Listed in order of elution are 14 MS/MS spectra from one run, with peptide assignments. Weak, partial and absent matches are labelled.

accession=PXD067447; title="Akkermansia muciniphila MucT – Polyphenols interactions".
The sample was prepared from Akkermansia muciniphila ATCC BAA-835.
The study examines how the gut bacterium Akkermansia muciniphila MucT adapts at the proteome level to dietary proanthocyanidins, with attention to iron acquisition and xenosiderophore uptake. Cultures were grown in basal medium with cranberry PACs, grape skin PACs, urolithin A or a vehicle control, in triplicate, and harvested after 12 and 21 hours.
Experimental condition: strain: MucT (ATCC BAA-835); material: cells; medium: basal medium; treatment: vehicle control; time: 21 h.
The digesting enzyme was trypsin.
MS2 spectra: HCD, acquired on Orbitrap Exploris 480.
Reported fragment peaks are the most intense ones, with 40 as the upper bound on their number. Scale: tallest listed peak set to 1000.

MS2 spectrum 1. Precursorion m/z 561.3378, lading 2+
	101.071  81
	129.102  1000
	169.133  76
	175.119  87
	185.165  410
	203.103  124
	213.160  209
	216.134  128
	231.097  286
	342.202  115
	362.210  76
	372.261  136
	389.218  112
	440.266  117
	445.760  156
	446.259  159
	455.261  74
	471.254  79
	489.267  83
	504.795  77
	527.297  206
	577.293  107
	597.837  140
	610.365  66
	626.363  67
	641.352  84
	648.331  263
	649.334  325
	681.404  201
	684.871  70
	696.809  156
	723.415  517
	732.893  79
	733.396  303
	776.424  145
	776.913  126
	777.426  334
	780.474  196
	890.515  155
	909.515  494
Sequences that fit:
- LVEVATHPKK (prob. 99%)
Calculated mass: 1120.6604 Da
Explained intensity: 41%
Neutral mass: 1120.661 Da
Explained peaks: {"372.261": "y3", "610.365": "y5", "681.404": "y6", "780.474": "y7", "909.515": "y8", "455.261": "y8(2+)", "504.795": "y9(2+)", "213.160": "b2", "342.202": "b3", "129.102": "y1-H2O", "446.259": "y8-H2O(2+)", "185.165": "a2"}

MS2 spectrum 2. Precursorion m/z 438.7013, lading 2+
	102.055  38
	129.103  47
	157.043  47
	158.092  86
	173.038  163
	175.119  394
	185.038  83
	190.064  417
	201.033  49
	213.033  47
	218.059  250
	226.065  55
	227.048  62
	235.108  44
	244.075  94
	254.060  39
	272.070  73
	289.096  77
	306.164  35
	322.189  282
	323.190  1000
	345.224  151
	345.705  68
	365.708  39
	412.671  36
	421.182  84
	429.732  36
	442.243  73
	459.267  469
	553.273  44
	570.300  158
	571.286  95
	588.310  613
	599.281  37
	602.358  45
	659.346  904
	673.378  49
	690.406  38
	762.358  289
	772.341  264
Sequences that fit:
- NCAENGIR (prob. 90%)
Calculated mass: 875.3919 Da
Explained intensity: 60%
Neutral mass: 875.388 Da
Explained peaks: {"175.119": "y1", "345.224": "y3", "459.267": "y4", "588.310": "y5", "659.346": "y6", "762.358": "y7", "218.059": "b2", "289.096": "b3", "158.092": "y1-NH3", "442.243": "y4-NH3", "570.300": "y5-H2O", "571.286": "y5-NH3", "201.033": "b2-NH3", "272.070": "b3-NH3", "190.064": "a2", "102.055": "immonium E"}

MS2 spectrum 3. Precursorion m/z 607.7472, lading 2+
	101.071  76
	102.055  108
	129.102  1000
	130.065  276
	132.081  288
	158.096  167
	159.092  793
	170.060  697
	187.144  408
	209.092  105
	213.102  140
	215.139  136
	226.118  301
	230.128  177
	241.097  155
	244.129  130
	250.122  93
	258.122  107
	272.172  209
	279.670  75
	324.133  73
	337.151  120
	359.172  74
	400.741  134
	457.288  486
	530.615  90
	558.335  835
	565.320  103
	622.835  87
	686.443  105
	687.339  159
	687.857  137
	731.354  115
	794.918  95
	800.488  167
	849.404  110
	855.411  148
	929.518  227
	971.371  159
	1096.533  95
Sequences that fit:
- DKTDAGMMDCK (prob. 60%)
Neutral mass: 1213.480 Da
Explained peaks: {"250.122": "y2", "971.371": "y9", "244.129": "b2", "129.102": "y1-H2O", "226.118": "b2-H2O"}
Likely interfering peptide: WATIEDKTSGQNDSKEDTVENKTGKPR [z=5] - b2 258.122, y2 272.172, b3 359.172, y4 457.288, y5 558.335, y8 929.518

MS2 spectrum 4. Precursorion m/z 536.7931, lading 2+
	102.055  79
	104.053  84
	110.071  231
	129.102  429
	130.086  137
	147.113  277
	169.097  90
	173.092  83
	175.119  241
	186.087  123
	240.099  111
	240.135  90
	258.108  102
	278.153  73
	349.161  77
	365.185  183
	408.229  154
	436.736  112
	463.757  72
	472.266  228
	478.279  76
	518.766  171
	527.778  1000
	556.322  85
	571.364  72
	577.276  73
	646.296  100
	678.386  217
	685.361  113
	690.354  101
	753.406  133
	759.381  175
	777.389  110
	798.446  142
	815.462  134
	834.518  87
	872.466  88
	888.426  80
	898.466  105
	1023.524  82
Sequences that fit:
- EQLEEIRR (prob. 90%)
Calculated mass: 1071.5673 Da
Explained intensity: 39%
Neutral mass: 1071.572 Da
Explained peaks: {"175.119": "y1", "815.462": "y6", "472.266": "y7(2+)", "258.108": "b2", "898.466": "b7", "556.322": "y4-NH3", "685.361": "y5-NH3", "798.446": "y6-NH3", "463.757": "y7-NH3(2+)", "240.099": "b2-H2O", "102.055": "a1", "527.778": "prec-H2O(2+)"}

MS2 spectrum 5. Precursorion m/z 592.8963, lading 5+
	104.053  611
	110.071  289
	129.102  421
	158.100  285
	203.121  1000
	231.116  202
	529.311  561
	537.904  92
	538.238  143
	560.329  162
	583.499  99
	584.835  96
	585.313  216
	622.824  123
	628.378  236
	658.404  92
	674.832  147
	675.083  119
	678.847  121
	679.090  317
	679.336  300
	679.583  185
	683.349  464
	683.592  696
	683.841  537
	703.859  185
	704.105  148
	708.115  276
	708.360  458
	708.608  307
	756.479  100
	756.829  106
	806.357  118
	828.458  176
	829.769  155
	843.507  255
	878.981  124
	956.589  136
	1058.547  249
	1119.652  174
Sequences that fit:
- MVNEGHEVGNHTWNHVYLSKVPREK (prob. 90%)
Calculated mass: 2959.4511 Da
Explained intensity: 44%
Neutral mass: 2959.445 Da
Explained peaks: {"529.311": "y4", "628.378": "y5", "756.479": "y6", "843.507": "y7", "956.589": "y8", "1119.652": "y9", "560.329": "y9(2+)", "828.458": "y13(2+)", "878.981": "y14(2+)", "829.769": "y21(3+)", "231.116": "b2", "129.102": "y1-H2O", "203.121": "a2", "104.053": "immonium M", "110.071": "immonium H"}

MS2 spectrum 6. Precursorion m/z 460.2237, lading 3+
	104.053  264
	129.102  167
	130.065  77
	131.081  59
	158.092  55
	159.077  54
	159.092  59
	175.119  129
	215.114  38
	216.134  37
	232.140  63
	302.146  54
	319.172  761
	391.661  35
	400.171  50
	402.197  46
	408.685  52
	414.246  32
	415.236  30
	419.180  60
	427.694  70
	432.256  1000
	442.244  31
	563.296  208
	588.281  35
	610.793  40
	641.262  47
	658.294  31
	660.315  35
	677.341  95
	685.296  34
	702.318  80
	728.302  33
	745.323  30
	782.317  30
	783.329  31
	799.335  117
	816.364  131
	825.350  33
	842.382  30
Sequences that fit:
- ASKDWNNMLSGR (prob. 99%)
Calculated mass: 1377.6459 Da
Explained intensity: 83%
Neutral mass: 1377.649 Da
Explained peaks: {"175.119": "y1", "232.140": "y2", "319.172": "y3", "432.256": "y4", "563.296": "y5", "677.341": "y6", "610.793": "y10(2+)", "159.077": "b2", "402.197": "b4", "588.281": "b5", "702.318": "b6", "816.364": "b7", "408.685": "b7(2+)", "158.092": "y1-NH3", "215.114": "y2-NH3", "302.146": "y3-NH3", "414.246": "y4-H2O", "660.315": "y6-NH3", "685.296": "b6-NH3", "799.335": "b7-NH3", "400.171": "b7-NH3(2+)", "131.081": "a2", "216.134": "SK internal", "104.053": "immonium M", "159.092": "immonium W"}

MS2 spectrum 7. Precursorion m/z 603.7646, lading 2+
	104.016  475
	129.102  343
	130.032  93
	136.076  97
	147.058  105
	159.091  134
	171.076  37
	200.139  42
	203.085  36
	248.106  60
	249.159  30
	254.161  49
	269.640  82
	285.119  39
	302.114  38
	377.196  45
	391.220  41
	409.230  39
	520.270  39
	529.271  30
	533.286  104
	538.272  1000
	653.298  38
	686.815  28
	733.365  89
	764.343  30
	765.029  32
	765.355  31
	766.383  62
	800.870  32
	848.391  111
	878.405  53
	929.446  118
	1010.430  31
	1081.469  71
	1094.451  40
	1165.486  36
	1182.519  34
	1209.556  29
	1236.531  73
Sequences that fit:
- GDWDEAGVAMR (prob. 90%)
Calculated mass: 1205.5135 Da
Explained intensity: 12%
Neutral mass: 1205.515 Da
Explained peaks: {"377.196": "y3", "533.286": "y5", "733.365": "y7", "848.391": "y8", "159.091": "immonium W"}

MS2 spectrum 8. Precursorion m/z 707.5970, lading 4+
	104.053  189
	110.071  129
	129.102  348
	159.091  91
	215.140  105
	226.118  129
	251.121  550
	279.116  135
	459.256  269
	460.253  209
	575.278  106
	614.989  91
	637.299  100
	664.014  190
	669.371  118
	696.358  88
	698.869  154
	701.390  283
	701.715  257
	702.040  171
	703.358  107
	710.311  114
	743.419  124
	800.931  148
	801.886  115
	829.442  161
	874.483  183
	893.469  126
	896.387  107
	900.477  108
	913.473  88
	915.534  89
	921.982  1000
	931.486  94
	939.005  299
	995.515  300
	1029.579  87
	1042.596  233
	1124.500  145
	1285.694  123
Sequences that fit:
- SREYSSWLDIHVEHSTAGAELPQSK (prob. 90%)
Calculated mass: 2826.3573 Da
Explained intensity: 25%
Neutral mass: 2826.359 Da
Explained peaks: {"459.256": "y4", "701.390": "y6", "829.442": "y8", "900.477": "y9", "710.311": "b6", "896.387": "b7", "1124.500": "b9", "801.886": "b13(2+)", "129.102": "y1-H2O", "110.071": "immonium H", "159.091": "immonium W"}

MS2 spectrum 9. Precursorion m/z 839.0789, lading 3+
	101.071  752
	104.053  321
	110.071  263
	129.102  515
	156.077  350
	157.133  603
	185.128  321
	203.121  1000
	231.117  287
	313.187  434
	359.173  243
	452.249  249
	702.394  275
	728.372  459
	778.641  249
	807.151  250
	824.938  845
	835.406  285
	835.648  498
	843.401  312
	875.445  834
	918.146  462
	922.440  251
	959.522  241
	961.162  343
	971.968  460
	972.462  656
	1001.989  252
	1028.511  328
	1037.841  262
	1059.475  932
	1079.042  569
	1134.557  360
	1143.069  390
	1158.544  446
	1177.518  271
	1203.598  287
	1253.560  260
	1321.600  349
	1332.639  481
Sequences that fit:
- AIQAESGADINIEEDGTVHIYAAK (prob. 90%)
Calculated mass: 2514.2238 Da
Explained intensity: 28%
Neutral mass: 2514.215 Da
Explained peaks: {"452.249": "y4", "702.394": "y6", "959.522": "y9", "1203.598": "y11", "1332.639": "y12", "1001.989": "y19(2+)", "185.128": "b2", "313.187": "b3", "129.102": "y1-H2O", "157.133": "a2", "101.071": "immonium Q", "110.071": "immonium H"}
Likely interfering peptide: MVQTLVEKGHAYVSEDGSVYFR [z=3] - b2 231.117, b3 359.173, y6 728.372, y7 843.401, y9 1059.475, y10 1158.544, y11 1321.600

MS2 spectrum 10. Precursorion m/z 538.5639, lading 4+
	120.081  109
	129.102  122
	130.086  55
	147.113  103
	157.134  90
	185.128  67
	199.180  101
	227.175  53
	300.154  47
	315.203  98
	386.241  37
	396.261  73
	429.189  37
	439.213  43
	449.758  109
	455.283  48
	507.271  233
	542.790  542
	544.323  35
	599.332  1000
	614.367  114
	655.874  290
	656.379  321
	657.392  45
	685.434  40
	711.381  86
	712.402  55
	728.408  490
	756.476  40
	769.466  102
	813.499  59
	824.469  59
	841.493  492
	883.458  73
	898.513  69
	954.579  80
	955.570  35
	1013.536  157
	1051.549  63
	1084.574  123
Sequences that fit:
- KGPIFANLILADEINRAPAK (prob. 99%)
Calculated mass: 2150.2212 Da
Explained intensity: 91%
Neutral mass: 2150.226 Da
Explained peaks: {"147.113": "y1", "315.203": "y3", "386.241": "y4", "656.379": "y6", "769.466": "y7", "898.513": "y8", "449.758": "y8(2+)", "1013.536": "y9", "507.271": "y9(2+)", "1084.574": "y10", "542.790": "y10(2+)", "599.332": "y11(2+)", "655.874": "y12(2+)", "396.261": "b4", "614.367": "b6", "728.408": "b7", "841.493": "b8", "954.579": "b9", "129.102": "y1-H2O", "130.086": "y1-NH3", "711.381": "b7-NH3", "824.469": "b8-NH3", "813.499": "a8", "157.134": "LA-CO internal", "185.128": "LA internal", "199.180": "LI-CO internal", "227.175": "LI internal", "300.154": "LAD internal", "120.081": "immonium F"}

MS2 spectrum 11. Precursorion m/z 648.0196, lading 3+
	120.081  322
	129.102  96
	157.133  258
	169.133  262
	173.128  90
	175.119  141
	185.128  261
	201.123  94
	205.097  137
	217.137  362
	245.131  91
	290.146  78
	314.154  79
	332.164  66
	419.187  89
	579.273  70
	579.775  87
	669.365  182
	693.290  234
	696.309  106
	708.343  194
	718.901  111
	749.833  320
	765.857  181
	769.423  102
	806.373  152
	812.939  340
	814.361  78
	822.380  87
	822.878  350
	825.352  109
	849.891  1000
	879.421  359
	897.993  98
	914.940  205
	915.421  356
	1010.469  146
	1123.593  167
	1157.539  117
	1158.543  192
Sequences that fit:
- FGISTVTISSWMKASKAK (prob. 90%)
Calculated mass: 1941.0394 Da
Explained intensity: 21%
Neutral mass: 1941.037 Da
Explained peaks: {"1123.593": "y10", "669.365": "y12(2+)", "718.901": "y13(2+)", "769.423": "y14(2+)", "812.939": "y15(2+)", "897.993": "y17(2+)", "205.097": "b2", "129.102": "y1-H2O", "201.123": "y2-NH3", "120.081": "immonium F"}
Likely interfering peptide: LALNDGSIFGKEGEGFMR [z=3] - y1 175.119, b2 185.128, y6 696.309, y7 825.352, y9 1010.469, y10 1157.539

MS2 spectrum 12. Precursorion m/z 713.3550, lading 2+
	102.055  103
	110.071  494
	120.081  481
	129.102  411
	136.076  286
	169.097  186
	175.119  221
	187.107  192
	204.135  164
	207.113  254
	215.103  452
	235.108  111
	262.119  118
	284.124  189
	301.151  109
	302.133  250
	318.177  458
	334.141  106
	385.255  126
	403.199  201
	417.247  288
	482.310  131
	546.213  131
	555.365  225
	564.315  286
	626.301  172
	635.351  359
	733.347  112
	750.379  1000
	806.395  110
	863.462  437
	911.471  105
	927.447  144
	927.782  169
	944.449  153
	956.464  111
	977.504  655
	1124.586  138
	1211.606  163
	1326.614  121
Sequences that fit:
- VDSFNIDAFVNGK (prob. 99%)
Calculated mass: 1424.6936 Da
Explained intensity: 66%
Neutral mass: 1424.695 Da
Explained peaks: {"204.135": "y2", "318.177": "y3", "417.247": "y4", "564.315": "y5", "635.351": "y6", "750.379": "y7", "863.462": "y8", "977.504": "y9", "1211.606": "y11", "215.103": "b2", "302.133": "b3", "129.102": "y1-H2O", "301.151": "y3-NH3", "733.347": "y7-NH3", "284.124": "b3-H2O", "187.107": "a2", "207.113": "SF-CO internal", "235.108": "SF internal", "262.119": "FN internal", "334.141": "DAF internal", "120.081": "immonium F"}

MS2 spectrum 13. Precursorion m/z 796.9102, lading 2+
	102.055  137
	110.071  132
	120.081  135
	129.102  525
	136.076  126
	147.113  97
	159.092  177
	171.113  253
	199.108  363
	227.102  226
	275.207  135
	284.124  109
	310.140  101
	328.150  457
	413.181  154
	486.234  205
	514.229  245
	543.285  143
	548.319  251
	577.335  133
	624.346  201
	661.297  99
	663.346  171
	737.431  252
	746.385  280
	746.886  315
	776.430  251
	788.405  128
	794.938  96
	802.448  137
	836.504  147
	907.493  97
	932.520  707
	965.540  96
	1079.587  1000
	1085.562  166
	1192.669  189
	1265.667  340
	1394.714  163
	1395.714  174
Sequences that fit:
- TPEWFGVIDSWKK (prob. 99%)
Calculated mass: 1591.8035 Da
Explained intensity: 76%
Neutral mass: 1591.806 Da
Explained peaks: {"147.113": "y1", "275.207": "y2", "548.319": "y4", "663.346": "y5", "776.430": "y6", "932.520": "y8", "1079.587": "y9", "1265.667": "y10", "1394.714": "y11", "746.385": "y12(2+)", "199.108": "b2", "328.150": "b3", "514.229": "b4", "661.297": "b5", "129.102": "y1-H2O", "310.140": "b3-H2O", "171.113": "a2", "486.234": "a4", "227.102": "PE internal", "413.181": "PEW internal", "102.055": "immonium E", "120.081": "immonium F", "159.092": "immonium W", "746.886": "y12(2+) 13C", "1395.714": "y11 13C"}
Likely interfering peptide: LTYKAPQPDAIINEVIFSSRK [z=3] - b5 577.335, y5 624.346, y6 737.431, b7 802.448, y7 836.504, y8 965.540, b10 1085.562, y10 1192.669

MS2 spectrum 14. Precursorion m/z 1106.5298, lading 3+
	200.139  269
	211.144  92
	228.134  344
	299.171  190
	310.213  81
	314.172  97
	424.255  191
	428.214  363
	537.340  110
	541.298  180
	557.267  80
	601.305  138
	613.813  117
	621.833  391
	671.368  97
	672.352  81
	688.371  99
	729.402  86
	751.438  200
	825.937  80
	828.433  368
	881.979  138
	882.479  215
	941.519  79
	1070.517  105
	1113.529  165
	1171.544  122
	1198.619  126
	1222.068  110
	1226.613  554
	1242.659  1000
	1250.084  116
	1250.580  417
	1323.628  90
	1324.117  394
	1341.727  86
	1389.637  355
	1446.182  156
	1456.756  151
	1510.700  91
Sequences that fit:
- NLAEIMFGTSDALIQVDMSEYMEKHTTSR (prob. 70%)
- NLAEIMFGTADALIQVDM[Oxidation]SEYMEKHTTSR (prob. 20%)
Neutral mass: 3316.568 Da
Explained peaks under the best match: {"601.305": "y5", "729.402": "y6", "1250.084": "y22(2+)", "1323.628": "y23(2+)", "228.134": "b2", "299.171": "b3", "428.214": "b4", "541.298": "b5", "1250.580": "b12", "200.139": "a2", "314.172": "LAE internal"}
Likely interfering peptide: FIRFCNAFNIPLVNLVDVPGFLPGKNQER [z=3] - y7 828.433, y8 941.519, b9 1113.529, b10 1226.613, y11 1242.659, y12 1341.727, y13 1456.756